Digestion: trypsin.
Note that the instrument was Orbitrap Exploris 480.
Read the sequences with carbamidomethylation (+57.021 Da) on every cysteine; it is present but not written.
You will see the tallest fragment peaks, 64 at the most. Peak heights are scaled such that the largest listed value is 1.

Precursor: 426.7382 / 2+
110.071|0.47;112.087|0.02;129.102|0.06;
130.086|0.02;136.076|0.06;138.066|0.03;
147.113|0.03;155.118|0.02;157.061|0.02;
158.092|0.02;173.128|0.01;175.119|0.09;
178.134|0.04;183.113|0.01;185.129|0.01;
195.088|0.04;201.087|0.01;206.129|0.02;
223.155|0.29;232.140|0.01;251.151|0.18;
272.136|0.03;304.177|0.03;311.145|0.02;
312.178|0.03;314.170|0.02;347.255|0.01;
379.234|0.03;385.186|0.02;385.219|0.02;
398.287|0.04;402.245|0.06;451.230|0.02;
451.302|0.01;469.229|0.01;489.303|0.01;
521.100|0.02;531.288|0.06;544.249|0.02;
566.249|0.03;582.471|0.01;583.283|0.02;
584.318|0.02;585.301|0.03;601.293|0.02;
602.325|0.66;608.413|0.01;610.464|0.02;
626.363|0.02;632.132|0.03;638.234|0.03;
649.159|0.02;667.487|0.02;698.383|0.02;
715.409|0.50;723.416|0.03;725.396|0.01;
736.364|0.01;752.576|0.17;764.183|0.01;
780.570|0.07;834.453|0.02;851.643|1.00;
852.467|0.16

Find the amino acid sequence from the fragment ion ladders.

The precursor, m/z 426.7382 with charge state 2+, has neutral mass 851.462 Da.

y ladder as read from the C-terminus, with water plus a proton (19.018) as the base:
y1 175.119: +156.101 = R
y3 402.245: +227.126 = tentatively A + R, or L/I + N, or Q + V, order unknown
y4 531.288: +129.043 = E
y5 602.325: +71.037 = A
y6 715.409: +113.084 = L/I
Gap from the last y ion to MH+: 137.06 = H

b ladder as read from the N-terminus, with a proton (1.007) as the base:
b2 251.151: +250.144 = tentatively H + L/I, order unknown
b4 451.230: +200.079 = tentatively A + E, order unknown
Step from the last b ion to MH+ less water: 383.23 = residues left unassigned

Together the steps give HLAE<227.126>R, with each open stretch written as its mass. L = Leu or Ile.

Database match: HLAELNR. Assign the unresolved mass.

LN weighs 227.127, for the gap of 227.126.
Whole peptide: calculated 851.461 Da, measured 851.462.

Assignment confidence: 99%
Annotation: y5 602.325; y6 715.409; immonium H 110.071; a2 223.155; b2 251.151; precursor 852.467; y1 175.119; y3 402.245; y4 531.288; y2-NH3 272.136; b3-H2O 304.177; y5-NH3 585.301; b4 451.230; y6-NH3 698.383; y3-NH3 385.219; y5-H2O 584.318; int. LAE 314.170; y1-NH3 158.092; immonium R-NH3 112.087; int. LA 185.129; int. AE 201.087